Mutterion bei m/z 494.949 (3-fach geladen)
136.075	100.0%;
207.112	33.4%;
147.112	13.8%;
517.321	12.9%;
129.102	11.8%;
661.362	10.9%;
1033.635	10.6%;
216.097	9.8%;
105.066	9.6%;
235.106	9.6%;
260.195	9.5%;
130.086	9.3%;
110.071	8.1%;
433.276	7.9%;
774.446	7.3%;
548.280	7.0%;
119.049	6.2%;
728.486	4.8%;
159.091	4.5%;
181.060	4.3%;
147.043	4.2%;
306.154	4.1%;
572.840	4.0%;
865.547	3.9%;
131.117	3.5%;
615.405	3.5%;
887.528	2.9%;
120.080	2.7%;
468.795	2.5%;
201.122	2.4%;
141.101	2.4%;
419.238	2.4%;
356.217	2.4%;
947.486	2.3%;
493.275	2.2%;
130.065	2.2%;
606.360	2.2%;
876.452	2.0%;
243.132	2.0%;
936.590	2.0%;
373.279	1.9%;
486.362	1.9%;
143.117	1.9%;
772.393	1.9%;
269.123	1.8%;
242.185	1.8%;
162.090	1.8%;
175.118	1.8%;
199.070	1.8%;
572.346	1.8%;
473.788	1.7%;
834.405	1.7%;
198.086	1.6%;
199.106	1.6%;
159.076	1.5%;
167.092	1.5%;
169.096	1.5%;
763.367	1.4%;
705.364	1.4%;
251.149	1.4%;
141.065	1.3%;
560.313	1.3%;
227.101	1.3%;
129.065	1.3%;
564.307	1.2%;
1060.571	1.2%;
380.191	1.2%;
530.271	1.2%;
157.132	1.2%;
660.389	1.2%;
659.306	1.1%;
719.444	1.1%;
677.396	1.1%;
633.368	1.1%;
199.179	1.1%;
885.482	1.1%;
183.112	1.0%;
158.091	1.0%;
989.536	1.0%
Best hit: YASQPAHIEIILK (high, 99%)
Modified residues: none
Share of listed intensity explained: 76%
Measured neutral mass: 1481.825 Da
Residues the ladder does not order: S3-Q4
Explained peaks: 136.075: immonium Y; 207.112: a(2)+; 147.112: y(1)+; 517.321: y(9)++; 129.102: y(1)-H2O+; 661.362: PAHIEI internal; 1033.635: y(9)+; 216.097: SQ internal; 235.106: b(2)+; 260.195: y(2)+; 130.086: y(1)-NH3+; 110.071: immonium H; 433.276: y(7)++; 548.280: PAHIE internal; 728.486: y(6)+; 306.154: PAH internal; 572.840: y(10)-NH3++; 865.547: y(7)+; 615.405: y(5)+; 468.795: y(8)++; 141.101: PA-CO internal; 419.238: PAHI internal; 356.217: IEI internal; 493.275: HIEI internal; 243.132: IE internal; 936.590: y(8)+; 373.279: y(3)+; 486.362: y(4)+; 242.185: y(2)-H2O+; 572.346: y(10)-H2O++; 198.086: SQ-H2O internal; 159.076: AS internal; 169.096: PA internal; 251.149: HI internal; 141.065: AS-H2O internal; 380.191: HIE internal; 660.389: y(12)++

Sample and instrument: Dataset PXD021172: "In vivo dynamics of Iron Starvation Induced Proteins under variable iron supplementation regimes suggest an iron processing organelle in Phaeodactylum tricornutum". The specimen is from Phaeodactylum tricornutum. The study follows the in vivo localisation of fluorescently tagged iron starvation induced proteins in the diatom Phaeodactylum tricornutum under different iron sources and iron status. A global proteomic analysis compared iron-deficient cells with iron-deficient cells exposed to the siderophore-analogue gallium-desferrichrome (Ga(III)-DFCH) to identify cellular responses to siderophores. Recorded for this sample: material: cells. The proteins were cleaved with trypsin. What were the spectra measured on? Q Exactive Plus.